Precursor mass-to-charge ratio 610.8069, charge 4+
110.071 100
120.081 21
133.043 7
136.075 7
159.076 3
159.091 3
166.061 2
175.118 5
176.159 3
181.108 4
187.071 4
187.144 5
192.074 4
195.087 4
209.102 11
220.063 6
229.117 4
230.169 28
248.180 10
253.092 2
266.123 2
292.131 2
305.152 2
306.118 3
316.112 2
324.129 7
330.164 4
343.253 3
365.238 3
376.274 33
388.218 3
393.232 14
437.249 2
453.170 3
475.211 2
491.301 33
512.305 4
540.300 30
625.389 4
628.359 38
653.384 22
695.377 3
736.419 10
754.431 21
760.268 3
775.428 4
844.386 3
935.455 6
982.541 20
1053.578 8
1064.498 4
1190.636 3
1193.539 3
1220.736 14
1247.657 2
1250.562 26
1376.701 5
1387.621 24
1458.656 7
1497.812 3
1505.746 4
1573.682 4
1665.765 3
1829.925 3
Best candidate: (tmt)-YFITIDAHGEEC(cam)FHDK(tmt) 99%
Mods: a TMT 6/10/11-plex tag on the N-terminus, carbamidomethylation on C12 and a TMT 6/10/11-plex tag on K16; Chemical formula: C105[13C]8H164N24[15N]2O32S; Calculated mass: 2439.1935 Da; Mass error: +2.1 ppm; Share of listed intensity explained: 87%; Bonds covered: 15 of 15; Source protein: Transmembrane emp24 domain-containing protein (v1g194562, A7SXK3); Position in protein: 23-38; Neutral mass: 2439.198 Da; Residues whose order the peaks leave open: none
Marked peaks:
H immonium 110.071
F immonium 120.081
C(cam) immonium 133.043
Y immonium 136.075
DA-28 internal 159.076
AH-28 internal 181.108
DA internal 187.071
HG internal 195.087
AH internal 209.102
ID internal 229.117
intact tag 230.169
HD internal 253.092
AHG internal 266.123
GEE internal 316.112
DAH internal 324.129
TID internal 330.164
a1 365.238
y1 376.274
y4(2+) 388.218
b1 393.232
HGEE internal 453.170
y2 491.301
a2 512.305
b2 540.300
a3 625.389
y3 628.359
b3 653.384
b4-18 736.419
b4 754.431
y4 775.428
y5 935.455
b6 982.541
b7 1053.578
y6 1064.498
b8 1190.636
y7 1193.539
b9 1247.657
y8 1250.562
b10 1376.701
y9 1387.621
y10 1458.656
b11 1505.746
y11 1573.682
b12 1665.765

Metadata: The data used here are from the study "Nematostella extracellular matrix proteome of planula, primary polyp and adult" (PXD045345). The sample was taken from Nematostella vectensis. The sample: material: decellularized mesoglea (extracellular matrix). The digesting enzyme was trypsin. Spectrometer: Q Exactive.